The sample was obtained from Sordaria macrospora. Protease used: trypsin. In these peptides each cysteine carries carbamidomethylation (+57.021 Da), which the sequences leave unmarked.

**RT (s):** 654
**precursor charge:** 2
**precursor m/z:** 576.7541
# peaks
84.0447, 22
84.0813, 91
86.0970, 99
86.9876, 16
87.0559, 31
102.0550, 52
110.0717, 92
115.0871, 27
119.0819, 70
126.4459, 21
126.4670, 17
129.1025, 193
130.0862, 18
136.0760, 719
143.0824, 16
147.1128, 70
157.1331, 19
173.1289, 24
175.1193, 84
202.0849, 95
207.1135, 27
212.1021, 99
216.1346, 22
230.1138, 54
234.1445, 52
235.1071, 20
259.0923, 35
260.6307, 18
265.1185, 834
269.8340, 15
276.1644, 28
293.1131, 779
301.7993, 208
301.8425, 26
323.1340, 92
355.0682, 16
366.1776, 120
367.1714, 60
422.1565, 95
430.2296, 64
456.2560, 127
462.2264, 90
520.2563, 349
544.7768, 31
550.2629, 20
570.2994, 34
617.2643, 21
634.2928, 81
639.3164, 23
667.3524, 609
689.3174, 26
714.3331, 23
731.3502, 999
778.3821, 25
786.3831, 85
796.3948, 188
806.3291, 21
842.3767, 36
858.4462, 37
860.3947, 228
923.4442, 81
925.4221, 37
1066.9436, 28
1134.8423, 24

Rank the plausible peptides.
YEEPNPM[+15.9949]TR
Reliability: 0.99

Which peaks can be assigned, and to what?
ion	m/z
y1	175.1193
y2	276.1644
y4	520.2563
y4++	260.6307
y5	634.2928
y6	731.3502
y6++	366.1776
y7	860.3947
b2	293.1131
b3	422.1565
y4-CH4SO	456.2560
y5-CH4SO	570.2994
y5-NH3	617.2643
y6-CH4SO	667.3524
y6-NH3	714.3331
y7-CH4SO	796.3948
y7-H2O	842.3767
a2	265.1185
PN internal	212.1021
EE internal	259.0923
Imm-E-H2O	84.0447
Imm-N	87.0559
Imm-E	102.0550
Imm-Y	136.0760

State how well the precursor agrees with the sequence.
Error in ppm: +1.7 (calculated m/z 576.7531).

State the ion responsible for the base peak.
Peak at m/z 731.3502, assigned y6: the last 6 residues (PNPMTR), charge 1+.